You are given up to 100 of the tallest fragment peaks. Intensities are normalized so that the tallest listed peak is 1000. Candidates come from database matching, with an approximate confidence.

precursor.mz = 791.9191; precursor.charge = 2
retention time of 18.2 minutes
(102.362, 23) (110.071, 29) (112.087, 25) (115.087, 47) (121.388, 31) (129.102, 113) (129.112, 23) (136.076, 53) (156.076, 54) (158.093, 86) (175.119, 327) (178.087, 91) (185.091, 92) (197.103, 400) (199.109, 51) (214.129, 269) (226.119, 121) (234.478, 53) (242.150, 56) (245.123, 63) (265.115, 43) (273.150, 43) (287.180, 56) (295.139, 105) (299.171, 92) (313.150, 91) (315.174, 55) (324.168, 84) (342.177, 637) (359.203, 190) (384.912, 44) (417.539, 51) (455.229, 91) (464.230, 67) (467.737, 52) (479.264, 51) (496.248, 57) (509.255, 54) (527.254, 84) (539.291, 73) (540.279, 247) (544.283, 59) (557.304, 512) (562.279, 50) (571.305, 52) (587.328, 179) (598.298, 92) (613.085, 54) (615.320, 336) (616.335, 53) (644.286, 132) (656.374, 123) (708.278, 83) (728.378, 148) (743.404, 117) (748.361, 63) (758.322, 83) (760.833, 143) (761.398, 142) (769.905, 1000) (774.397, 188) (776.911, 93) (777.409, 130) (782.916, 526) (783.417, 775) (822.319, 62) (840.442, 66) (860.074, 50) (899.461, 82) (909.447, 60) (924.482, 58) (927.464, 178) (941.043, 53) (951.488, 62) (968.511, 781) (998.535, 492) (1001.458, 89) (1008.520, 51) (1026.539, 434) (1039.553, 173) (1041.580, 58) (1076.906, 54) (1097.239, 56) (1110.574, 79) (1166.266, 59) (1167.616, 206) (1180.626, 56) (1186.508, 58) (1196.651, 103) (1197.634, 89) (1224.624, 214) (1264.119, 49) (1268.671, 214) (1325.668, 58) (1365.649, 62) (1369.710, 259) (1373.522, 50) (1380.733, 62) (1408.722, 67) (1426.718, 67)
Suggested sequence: GRTTGAAPQSVPTPSR (confident)
Calculated mass: 1581.8223 Da; Explained intensity: 66%; Precursor neutral mass: 1581.824 Da
Fragment ions: {"y(9)": 968.511, "parent-NH3++": 783.417, "y(3)-NH3": 342.177, "parent-H2O++": 782.916, "y(5)": 557.304, "a(11)": 998.535, "b(11)": 1026.539, "b(2)-NH3": 197.103, "b(7)": 615.320, "y(1)": 175.119, "b(2)": 214.129, "y(14)": 1369.710, "y(5)-NH3": 540.279, "y(13)": 1268.671, "b(13)": 1224.624, "y(12)": 1167.616, "y(3)": 359.203, "a(7)": 587.328, "b(10)": 927.464, "y(10)": 1039.553, "y(6)": 656.374, "internal PQ": 226.119, "y(7)": 743.404, "internal PQS-H2O": 295.139, "b(7)-NH3": 598.298, "internal PS": 185.091, "internal PQS": 313.150, "b(5)-H2O": 455.229, "y(1)-NH3": 158.093, "b(6)-NH3": 527.254, "y(11)": 1110.574, "y(5)-H2O": 539.291, "b(10)++": 464.230, "b(15)": 1408.722, "b(9)": 840.442, "y(2)-NH3": 245.123, "y(9)-NH3": 951.488, "b(10)-H2O": 909.447, "b(6)": 544.283, "a(3)": 287.180, "b(3)": 315.174, "internal PT": 199.109, "b(11)-H2O": 1008.520, "imm R-NH3": 112.087, "imm R": 129.112}

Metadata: Sample details: run type: standard. Precursor fragmentation: HCD. Source: synthetic peptides.